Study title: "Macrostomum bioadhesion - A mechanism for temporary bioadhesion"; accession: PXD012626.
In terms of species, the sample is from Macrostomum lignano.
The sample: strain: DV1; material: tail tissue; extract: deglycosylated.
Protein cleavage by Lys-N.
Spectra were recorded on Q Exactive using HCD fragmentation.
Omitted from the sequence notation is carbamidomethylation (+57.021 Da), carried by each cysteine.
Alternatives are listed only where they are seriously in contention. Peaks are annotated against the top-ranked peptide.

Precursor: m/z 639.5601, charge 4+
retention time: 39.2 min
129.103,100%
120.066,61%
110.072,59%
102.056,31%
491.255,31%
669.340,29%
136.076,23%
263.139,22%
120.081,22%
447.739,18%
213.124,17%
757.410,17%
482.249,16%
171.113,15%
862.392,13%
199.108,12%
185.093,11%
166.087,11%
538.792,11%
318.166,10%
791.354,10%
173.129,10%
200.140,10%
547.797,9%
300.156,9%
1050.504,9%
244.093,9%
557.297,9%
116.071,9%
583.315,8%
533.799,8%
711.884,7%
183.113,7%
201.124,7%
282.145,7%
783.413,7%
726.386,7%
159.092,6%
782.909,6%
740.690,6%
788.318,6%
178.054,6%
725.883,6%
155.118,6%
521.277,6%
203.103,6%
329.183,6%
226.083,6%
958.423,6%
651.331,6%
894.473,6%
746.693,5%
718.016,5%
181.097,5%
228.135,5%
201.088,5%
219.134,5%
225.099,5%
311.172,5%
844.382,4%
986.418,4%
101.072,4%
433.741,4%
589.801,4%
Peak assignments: 120.066 [y1 +T] | 318.166 [y3 +PT] | 791.354 [y7] | 862.392 [y8 +A] | 200.140 [b2 +KA] | 329.183 [b3 +E] | 557.297 [b5 +ID] | 757.410 [b7 +SL] | 894.473 [b8 +H] | 447.739 [b8++] | 491.255 [b9++ +S] | 547.797 [b10++ +L] | 583.315 [b11++ +A] | 669.340 [b13++ +DG] | 725.883 [b14++ +L] | 782.909 [b15++ +N] | 746.693 [b21+++] | 102.056 [y1-H2O] | 203.103 [y2-H2O] | 300.156 [y3-H2O] | 844.382 [y8-H2O] | 183.113 [b2-NH3] | 311.172 [b3-H2O] | 213.124 [b4-NH3++] | 482.249 [b9-H2O++] | 538.792 [b10-H2O++] | 171.113 [int. GL] | 173.129 [int. SL-CO] | 181.097 [int. PT-H2O] | 185.093 [int. SP] | 199.108 [int. PT] | 201.088 [int. AE] | 201.124 [int. SL] | 225.099 [int. HS] | 226.083 [int. NE-H2O] | 228.135 [int. LN] | 244.093 [int. NE] | 110.072 [immonium H] | 726.386 [b14++ 13C] | 783.413 [b15++ 13C]
Match: KAEIDSLHSLADGLNEADRDSPTT [0.99]
Calculated mass: 2554.2147 Da; Intensity explained: 64%; Precursor neutral mass: 2554.211 Da; Residues whose order the peaks leave open: K1-A2, I4-D5, S6-L7, D12-G13, D18-S21, P22-T23